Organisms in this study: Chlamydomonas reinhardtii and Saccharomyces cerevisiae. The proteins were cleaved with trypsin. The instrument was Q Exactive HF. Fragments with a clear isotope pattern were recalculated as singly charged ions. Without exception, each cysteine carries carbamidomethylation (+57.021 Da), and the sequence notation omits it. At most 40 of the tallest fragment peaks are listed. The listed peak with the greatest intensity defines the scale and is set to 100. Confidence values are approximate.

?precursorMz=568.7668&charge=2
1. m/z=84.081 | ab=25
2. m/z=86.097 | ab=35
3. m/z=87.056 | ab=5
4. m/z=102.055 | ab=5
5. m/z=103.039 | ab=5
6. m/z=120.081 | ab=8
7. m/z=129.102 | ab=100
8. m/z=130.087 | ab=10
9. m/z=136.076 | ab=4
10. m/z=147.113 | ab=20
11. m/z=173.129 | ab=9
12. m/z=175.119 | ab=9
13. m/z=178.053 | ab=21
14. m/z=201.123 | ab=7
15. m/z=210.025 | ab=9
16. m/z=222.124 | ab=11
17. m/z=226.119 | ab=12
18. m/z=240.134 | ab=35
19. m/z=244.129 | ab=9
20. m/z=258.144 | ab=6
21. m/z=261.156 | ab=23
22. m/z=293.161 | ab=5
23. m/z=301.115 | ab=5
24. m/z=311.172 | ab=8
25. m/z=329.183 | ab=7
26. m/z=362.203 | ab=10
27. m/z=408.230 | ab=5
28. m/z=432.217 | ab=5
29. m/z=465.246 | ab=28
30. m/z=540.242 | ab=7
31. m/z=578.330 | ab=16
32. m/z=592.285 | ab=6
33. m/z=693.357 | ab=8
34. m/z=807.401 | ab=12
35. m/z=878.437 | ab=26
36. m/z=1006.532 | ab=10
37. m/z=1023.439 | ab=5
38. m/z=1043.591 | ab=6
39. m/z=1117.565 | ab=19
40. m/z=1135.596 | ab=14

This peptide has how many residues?
10 residues long.

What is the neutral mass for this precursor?
The calculation (m/z − 1.00728) × 2 returns 1135.519 Da.

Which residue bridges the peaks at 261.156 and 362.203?
The step is 101.047; threonine (T) has residue mass 101.048 and matches it.

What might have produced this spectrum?
  LSNDDMVTNK: 0.99

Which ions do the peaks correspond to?
- 84.081: immonium K-NH3
- 86.097: immonium L/I
- 87.056: immonium N
- 129.102: y1-H2O
- 130.087: y1-NH3
- 147.113: y1
- 173.129: a2
- 201.123: b2
- 244.129: y2-NH3
- 261.156: y2
- 362.203: y3
- 1023.439: y9

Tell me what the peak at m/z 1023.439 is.
What appears at m/z 1023.439 is y9, namely the last 9 residues (SNDDMVTNK), charge 1+.

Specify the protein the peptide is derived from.
Importin alpha re-exporter (CSE1, P33307, Saccharomyces cerevisiae), residues 132 to 141.

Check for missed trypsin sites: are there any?
No site was missed.

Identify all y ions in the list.
y1, y2, y3 and y9.